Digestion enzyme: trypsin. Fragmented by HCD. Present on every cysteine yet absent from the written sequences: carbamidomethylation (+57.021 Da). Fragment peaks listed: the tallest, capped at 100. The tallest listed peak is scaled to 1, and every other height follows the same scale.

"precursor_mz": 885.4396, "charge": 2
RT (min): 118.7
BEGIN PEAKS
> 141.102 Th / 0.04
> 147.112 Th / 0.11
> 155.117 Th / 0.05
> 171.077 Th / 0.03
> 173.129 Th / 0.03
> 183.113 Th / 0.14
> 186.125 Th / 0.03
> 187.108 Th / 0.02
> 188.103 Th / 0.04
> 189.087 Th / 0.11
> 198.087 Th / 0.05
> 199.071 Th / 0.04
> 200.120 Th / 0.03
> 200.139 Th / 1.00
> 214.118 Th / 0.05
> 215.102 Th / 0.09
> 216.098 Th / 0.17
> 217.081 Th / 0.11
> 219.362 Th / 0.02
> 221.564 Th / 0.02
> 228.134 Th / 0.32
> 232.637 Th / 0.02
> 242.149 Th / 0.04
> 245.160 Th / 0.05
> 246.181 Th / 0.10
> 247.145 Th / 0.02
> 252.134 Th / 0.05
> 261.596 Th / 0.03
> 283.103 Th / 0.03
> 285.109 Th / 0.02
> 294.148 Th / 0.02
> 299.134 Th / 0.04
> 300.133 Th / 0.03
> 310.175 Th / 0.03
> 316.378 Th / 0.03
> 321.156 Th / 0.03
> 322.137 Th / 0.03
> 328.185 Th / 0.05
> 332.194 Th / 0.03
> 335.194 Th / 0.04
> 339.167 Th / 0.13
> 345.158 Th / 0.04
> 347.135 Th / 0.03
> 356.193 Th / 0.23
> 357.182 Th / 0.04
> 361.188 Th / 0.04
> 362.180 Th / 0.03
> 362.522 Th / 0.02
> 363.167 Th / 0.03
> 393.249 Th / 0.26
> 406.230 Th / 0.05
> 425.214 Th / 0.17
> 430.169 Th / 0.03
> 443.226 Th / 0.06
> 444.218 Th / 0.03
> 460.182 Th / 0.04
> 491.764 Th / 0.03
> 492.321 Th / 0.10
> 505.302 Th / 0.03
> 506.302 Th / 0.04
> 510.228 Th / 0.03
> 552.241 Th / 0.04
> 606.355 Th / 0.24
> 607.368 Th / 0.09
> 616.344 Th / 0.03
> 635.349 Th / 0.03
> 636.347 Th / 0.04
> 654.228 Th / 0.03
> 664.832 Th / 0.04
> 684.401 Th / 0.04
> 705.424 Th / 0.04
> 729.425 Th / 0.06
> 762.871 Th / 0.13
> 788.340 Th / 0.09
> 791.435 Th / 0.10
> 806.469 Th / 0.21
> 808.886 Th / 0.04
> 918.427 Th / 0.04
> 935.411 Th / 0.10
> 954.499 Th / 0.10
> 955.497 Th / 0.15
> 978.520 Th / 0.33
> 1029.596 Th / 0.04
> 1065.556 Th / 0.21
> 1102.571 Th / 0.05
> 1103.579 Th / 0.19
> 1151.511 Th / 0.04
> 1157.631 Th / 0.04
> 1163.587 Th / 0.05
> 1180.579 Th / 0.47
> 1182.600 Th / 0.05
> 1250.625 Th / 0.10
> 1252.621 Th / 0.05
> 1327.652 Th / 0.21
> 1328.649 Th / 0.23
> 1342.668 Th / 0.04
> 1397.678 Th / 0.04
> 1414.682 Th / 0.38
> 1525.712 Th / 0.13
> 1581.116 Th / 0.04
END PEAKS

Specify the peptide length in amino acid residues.
The peptide has 16 residues.

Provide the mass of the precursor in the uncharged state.
(m/z − 1.00728) × 2 = 1768.865 Da.

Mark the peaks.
{"y1": 147.11, "y2": 246.18, "y3": 393.25, "y4": 492.32, "y5": 606.36, "y6": 705.42, "y7": 806.47, "y9": 978.52, "y10": 1065.56, "y11": 1180.58, "y12": 1327.65, "y13": 1414.68, "b2": 228.13, "b3": 356.19, "b4": 443.23, "y14-NH3": 1525.71, "y14-H2O(2+)": 762.87, "b3-NH3": 339.17, "b4-H2O": 425.21, "a2": 200.14, "int. VN-CO": 186.13, "int. QS-CO": 188.10, "int. DT-CO": 189.09, "int. QS-H2O": 198.09, "int. DT-H2O": 199.07, "int. VN": 214.12, "int. QS": 216.10, "int. DT": 217.08, "int. IQ": 242.15, "int. VF": 247.15, "int. QSF-H2O": 345.16, "int. NVF": 361.19, "int. QSF": 363.17, "y12+i": 1328.65}

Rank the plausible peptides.
NIQSFN[Deamidated]SGDTVNVFVK
Confidence in the match: 99%

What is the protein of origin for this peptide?
Large ribosomal subunit protein bL19 (rplS, Q6ML99, Bdellovibrio bacteriovorus), residues 19 to 34.